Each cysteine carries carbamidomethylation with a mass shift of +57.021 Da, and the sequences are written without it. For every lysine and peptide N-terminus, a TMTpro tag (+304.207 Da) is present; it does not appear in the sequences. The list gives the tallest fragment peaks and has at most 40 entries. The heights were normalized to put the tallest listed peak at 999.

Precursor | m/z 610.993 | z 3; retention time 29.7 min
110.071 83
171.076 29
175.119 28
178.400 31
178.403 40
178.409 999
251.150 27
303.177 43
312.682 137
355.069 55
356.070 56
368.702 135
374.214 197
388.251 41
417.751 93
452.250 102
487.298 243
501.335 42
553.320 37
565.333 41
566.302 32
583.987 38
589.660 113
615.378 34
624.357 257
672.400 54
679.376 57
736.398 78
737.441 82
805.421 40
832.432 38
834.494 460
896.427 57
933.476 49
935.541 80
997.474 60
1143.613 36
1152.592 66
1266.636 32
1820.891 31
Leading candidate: M(ox)LNGCTPLHLAAGR (firm)
Modified residues: oxidation on M1
Molecular formula: C71[13C]7H132N22[15N]2O22S2
Bonds covered: 12 of 13
Measured neutral mass: 1829.957 Da
Stretches of unproven order: A12-G13
Identified fragments:
110.071 83 imm H
171.076 29 ?
175.119 28 y1
178.400 31 ?
178.403 40 ?
178.409 999 ?
251.150 27 LH internal
303.177 43 y3
312.682 137 y6^2+
355.069 55 ?
356.070 56 ?
368.702 135 ?
374.214 197 y4
388.251 41 ?
417.751 93 y8^2+
452.250 102 b1
487.298 243 y5
501.335 42 b2-CH4SO
553.320 37 ?
565.333 41 b2
566.302 32 ?
583.987 38 ?
589.660 113 precursor-CH4SO^3+
615.378 34 b3-CH4SO
624.357 257 y6
672.400 54 b4-CH4SO
679.376 57 b3
736.398 78 b4
737.441 82 y7
805.421 40 ?
832.432 38 b5-CH4SO
834.494 460 y8
896.427 57 b5
933.476 49 b6-CH4SO
935.541 80 y9
997.474 60 b6
1143.613 36 b8-CH4SO
1152.592 66 y11
1266.636 32 y12
1820.891 31 ?

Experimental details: Sample source (organism): Homo sapiens. Conditions of this sample: strain: HCT116; material: cell lysate; extract: soluble fraction after 48-58 °C heat gradient; multiplexed treatments: water control, O-acetyl-ADP-ribose, ADP-ribose, nicotinamide, NAD, AMP (1 mM each). Cleavage enzyme: trypsin. The peptide ions were fragmented by HCD; the mass spectrometer was Orbitrap Fusion Lumos.